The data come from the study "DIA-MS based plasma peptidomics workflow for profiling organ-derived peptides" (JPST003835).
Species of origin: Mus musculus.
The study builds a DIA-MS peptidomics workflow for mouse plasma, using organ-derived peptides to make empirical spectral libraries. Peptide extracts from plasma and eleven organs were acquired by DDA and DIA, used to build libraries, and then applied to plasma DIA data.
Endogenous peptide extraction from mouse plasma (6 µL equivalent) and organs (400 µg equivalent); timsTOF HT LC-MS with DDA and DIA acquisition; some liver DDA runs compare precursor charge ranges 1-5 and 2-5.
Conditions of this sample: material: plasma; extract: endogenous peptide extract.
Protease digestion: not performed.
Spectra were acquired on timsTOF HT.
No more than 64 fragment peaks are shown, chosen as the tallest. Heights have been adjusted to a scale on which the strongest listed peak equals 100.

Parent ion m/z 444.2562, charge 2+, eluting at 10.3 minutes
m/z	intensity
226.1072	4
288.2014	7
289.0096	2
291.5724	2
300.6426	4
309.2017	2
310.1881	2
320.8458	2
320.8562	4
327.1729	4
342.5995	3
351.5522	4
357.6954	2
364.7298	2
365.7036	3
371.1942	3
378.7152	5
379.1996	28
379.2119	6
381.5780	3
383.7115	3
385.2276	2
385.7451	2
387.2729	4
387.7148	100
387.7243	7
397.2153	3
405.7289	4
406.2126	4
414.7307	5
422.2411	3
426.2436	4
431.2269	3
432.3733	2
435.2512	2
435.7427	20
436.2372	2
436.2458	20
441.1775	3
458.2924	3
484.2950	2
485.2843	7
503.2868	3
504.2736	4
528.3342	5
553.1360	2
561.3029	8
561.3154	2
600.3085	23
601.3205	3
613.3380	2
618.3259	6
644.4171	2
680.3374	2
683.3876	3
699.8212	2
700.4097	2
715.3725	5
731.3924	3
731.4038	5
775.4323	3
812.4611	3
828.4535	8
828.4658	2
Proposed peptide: RLGASDRI - 45%; alternatively RGLGTDRL - 45%
More than one sequence is compatible with the scan.
Observed mass: 886.498 Da
Fragment ions, assuming the first:
288.2014,y2
309.2017,b3-H2O
310.1881,b3-NH3
357.6954,y7-NH3 2+
378.7152,b7 2+
435.2512,p-H2O 2+
435.7427,p-NH3 2+
436.2458,p-NH3 2+ M+1
485.2843,b5
561.3029,y5
600.3085,b6
618.3259,y6
731.4038,y7